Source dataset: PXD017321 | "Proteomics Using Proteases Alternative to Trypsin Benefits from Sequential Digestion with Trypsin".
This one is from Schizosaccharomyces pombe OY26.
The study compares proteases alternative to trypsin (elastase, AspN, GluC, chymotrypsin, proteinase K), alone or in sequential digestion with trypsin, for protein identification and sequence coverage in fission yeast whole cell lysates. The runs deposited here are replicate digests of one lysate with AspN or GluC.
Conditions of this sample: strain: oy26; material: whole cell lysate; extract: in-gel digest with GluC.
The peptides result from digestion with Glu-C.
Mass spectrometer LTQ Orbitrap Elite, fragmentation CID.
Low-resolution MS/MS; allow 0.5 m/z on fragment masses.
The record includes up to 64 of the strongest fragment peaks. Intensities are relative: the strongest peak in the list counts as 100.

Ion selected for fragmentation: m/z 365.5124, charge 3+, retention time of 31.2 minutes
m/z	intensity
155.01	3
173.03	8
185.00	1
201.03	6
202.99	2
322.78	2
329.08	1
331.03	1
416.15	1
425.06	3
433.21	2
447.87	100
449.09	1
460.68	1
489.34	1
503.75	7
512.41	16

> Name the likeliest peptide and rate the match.
AEYRAAERE (almost certain)

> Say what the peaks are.
173.03 = a2, 201.03 = b2, 447.87 = y7++, 512.41 = y8++